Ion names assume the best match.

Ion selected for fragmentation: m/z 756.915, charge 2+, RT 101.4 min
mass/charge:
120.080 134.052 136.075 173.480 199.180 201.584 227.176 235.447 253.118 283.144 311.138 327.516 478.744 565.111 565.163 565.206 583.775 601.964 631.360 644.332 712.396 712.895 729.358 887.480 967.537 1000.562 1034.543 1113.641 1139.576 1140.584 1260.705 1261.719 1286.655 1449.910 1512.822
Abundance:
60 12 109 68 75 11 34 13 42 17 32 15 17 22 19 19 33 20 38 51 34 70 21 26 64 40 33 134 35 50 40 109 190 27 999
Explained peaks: 120.080 -> imm(F); 136.075 -> imm(Y); 199.180 -> a2; 227.176 -> b2; 253.118 -> y2; 712.396 -> b12++; 967.537 -> y8; 1000.562 -> b9; 1113.641 -> b10; 1139.576 -> y10; 1260.705 -> b11; 1286.655 -> y11; 1512.822 -> parent
Rank 1: LLFGDIRQGIFYA
Certainty: 99%
Competing matches: nothing close
Mods: none | Calculated monoisotopic mass: 1511.8136 Da | Explained intensity: 72% | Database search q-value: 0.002 | Source protein: Protein wntless homolog (WLS, Q5T9L3) | Precursor neutral mass: 1511.815 Da | Residues the ladder does not order: G4-D5, I6-G9

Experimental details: Biological source: Homo sapiens. Sample details: run type: fraction series; strain: SK-N-MC expressing HLA-A*02:01; material: cells; health: Ewing sarcoma; treatment: untreated; extract: HLA class I peptides (bb7.2 immunoprecipitation); fraction: 4. No protease was used to prepare these peptides. The instrument in this experiment was Orbitrap Fusion.